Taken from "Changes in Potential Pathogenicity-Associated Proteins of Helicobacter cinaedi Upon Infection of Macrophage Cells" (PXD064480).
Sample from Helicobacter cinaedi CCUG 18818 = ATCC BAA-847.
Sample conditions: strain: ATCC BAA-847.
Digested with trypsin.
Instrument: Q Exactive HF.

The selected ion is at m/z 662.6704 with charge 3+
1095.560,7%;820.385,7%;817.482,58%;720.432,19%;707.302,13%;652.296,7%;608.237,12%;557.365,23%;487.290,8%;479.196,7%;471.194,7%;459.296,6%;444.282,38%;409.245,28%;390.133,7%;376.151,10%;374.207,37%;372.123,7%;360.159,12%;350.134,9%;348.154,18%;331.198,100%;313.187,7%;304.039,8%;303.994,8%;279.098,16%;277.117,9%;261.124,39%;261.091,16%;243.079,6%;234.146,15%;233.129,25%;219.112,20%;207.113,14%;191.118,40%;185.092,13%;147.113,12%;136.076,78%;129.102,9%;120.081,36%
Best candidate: AFEMEVLAYDPYILPSK (99%)
Chemical formula: C94H140N18O27S | Cleavages seen: 14 of 16 | Taxon: Helicobacter cinaedi | Neutral mass: 1984.989 Da | Order not shown by the fragments: A1-F2, Y9-D10
Interpreted peaks: immonium F 120.081, y1-H2O 129.102, immonium Y 136.076, y1 147.113, int PS 185.092, a2 191.118, b2 219.112, int PY-CO 233.129, y2 234.146, int EM-H2O 243.079, int EM 261.091, int PY 261.124, int FE 277.117, int YD 279.098, y3-H2O 313.187, y3 331.198, b3 348.154, int AYD 350.134, int MEV 360.159, int EME-H2O 372.123, int PYI 374.207, int YDP 376.151, int EME 390.133, y7(2+) 409.245, y4 444.282, b4 479.196, int PYIL 487.290, y5 557.365, b5 608.237, b6 707.302, y6 720.432, y7 817.482, b7 820.385, y9 1095.560